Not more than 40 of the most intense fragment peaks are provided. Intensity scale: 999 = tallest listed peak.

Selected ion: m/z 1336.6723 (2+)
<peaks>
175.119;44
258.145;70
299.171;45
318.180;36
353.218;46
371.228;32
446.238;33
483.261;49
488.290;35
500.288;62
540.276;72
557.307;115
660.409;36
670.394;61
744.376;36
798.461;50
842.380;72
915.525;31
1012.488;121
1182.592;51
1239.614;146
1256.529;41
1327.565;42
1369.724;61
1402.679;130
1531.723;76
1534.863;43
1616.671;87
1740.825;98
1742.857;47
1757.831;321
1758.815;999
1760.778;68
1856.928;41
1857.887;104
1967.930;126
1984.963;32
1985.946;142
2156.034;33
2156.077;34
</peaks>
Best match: SLGLFGIQVPEEYGGLGLSNTMYAR
ID confidence: 90%
Other possibilities: n/a
Mods: none
Monoisotopic mass: 2671.3316 Da
Matched intensity: 43%
Observed mass: 2671.330 Da
Order not fixed by the main ion series: S1-G3, F5-V9, P10-E11, G15-L16, G17-L18, S19-A24
What each peak is:
ion	m/z
y1 +R	175.119
y7	842.380
y9 +GL	1012.488
y11 +GL	1182.592
y12 +G	1239.614
y13 +Y	1402.679
y14 +E	1531.723
y16 +PE	1757.831
b3 +SLG	258.145
b4 +L	371.228
b9	915.525
y18-NH3	1967.930
b4-H2O	353.218
b5-H2O	500.288
b6-H2O	557.307
b7-H2O	670.394
internal GIQ	299.171
internal GLF	318.180
internal FGIQ	446.238

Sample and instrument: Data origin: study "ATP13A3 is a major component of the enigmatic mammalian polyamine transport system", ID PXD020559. The sample was sourced from Cricetulus griseus. The study asks why mutant Chinese hamster ovary cells (CHO-MG) take up less polyamine and resist the polyamine synthesis inhibitor MGBG. Label-free membrane proteomics compared four biological replicates each of wild-type CHO and CHO-MG cells, alongside genome sequencing and knockdown or complementation of ATP13A3. Digested with trypsin. Acquisition instrument: Q Exactive HF. Processing: isotope clusters collapsed and converted to charge 1; other peaks left as measured.